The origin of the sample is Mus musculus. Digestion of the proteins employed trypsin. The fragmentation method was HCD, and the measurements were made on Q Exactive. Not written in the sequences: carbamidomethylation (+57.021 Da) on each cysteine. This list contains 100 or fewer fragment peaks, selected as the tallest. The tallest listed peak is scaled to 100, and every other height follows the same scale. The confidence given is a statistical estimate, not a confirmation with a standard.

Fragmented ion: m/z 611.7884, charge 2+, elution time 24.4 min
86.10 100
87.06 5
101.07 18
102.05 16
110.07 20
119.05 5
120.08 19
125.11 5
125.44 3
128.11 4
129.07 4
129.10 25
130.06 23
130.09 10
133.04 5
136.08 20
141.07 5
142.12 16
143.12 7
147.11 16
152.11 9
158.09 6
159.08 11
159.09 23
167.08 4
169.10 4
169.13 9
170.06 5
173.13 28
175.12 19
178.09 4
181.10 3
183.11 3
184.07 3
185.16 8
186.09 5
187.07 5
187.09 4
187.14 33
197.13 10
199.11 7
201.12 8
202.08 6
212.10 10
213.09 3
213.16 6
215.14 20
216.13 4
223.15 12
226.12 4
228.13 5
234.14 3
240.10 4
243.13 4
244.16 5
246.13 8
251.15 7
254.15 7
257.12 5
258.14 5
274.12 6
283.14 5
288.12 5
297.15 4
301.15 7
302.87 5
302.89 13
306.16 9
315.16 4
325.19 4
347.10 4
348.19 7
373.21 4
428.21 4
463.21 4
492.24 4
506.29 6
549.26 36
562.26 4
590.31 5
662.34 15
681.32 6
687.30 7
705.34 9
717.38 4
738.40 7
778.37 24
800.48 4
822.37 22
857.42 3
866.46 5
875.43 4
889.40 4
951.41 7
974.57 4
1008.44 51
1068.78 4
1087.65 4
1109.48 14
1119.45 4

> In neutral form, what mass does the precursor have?
Multiplying (m/z − 1.00728) by 2 gives a neutral mass of 1221.562 Da.

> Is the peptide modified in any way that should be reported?
No, none to report.

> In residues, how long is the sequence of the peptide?
Residues: 10.

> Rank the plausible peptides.
1. LTGECLGWMR | 99%

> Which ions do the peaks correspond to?
86.10 imm(L/I), 102.05 imm(E), 133.04 imm(C(cam)), 158.09 y(1)-NH3, 159.09 imm(W), 175.12 y(1), 187.14 a(2), 197.13 b(2)-H2O, 215.14 b(2), 244.16 a(3), 254.15 b(3)-H2O, 288.12 internal TGE, 306.16 y(2), 347.10 internal GEC, 492.24 y(3), 549.26 y(4), 662.34 y(5), 822.37 y(6), 951.41 y(7), 1008.44 y(8), 1109.48 y(9)

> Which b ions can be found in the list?
b2.

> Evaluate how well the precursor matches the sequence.
Using the theoretical m/z of 611.7890, one obtains an error of -1.0 ppm.

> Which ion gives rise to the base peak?
m/z 86.10 is imm(L/I): the immonium ion of leucine or isoleucine.

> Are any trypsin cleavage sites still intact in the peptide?
None present.